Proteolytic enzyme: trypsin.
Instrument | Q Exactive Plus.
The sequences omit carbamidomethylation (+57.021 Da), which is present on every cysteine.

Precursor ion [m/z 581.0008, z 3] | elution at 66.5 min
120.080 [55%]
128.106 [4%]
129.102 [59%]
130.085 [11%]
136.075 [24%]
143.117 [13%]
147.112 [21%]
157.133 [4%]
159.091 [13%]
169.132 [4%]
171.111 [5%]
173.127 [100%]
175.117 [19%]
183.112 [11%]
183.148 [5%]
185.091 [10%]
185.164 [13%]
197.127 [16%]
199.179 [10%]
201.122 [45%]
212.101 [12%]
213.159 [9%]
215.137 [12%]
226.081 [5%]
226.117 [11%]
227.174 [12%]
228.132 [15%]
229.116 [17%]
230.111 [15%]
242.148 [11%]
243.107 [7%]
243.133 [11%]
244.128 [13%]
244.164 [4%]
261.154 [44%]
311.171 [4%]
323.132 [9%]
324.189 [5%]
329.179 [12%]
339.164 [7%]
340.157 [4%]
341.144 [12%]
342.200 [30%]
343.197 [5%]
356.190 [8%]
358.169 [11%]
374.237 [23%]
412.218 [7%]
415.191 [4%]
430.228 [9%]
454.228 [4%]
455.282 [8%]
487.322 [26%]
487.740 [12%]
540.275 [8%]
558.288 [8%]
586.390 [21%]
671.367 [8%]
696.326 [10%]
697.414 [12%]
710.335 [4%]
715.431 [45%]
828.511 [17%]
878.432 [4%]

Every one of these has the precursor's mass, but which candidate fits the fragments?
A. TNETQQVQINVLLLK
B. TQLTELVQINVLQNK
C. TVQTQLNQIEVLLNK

TVQTQLNQIEVLLNK, labeled C. b and y ions with a match: 1 for A, 4 for B and 13 for C.

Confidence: confident
Ion assignments:
- 173.127: a2
- 129.102: y1-H2O
- 201.122: b2
- 715.431: y6
- 261.154: y2
- 342.200: int. IEV
- 487.322: y4
- 374.237: y3
- 147.112: y1
- 586.390: y5
- 229.116: int. EV
- 828.511: y7
- 228.132: int. VQ
- 230.111: int. QT
- 244.128: y2-NH3
- 185.164: int. VL-CO
- 329.179: b3
- 227.174: int. LL
- 212.101: int. QT-H2O
- 697.414: y6-H2O
- 215.137: int. IE-CO
- 183.112: b2-H2O
- 243.133: int. IE
- 242.148: int. QL
- 358.169: int. QTQ
- 130.085: y1-NH3
- 199.179: int. LL-CO
- 213.159: int. VL
- 430.228: b4
- 558.288: b5
- 455.282: int. IEVL
- 540.275: b5-H2O
- 356.190: int. QLN
- 671.367: b6
- 412.218: b4-H2O
- 243.107: int. NQ
- 324.189: int. IEV-H2O
- 343.197: int. TQL
- 244.164: y4²⁺
- 340.157: int. QTQ-H2O
- 311.171: b3-H2O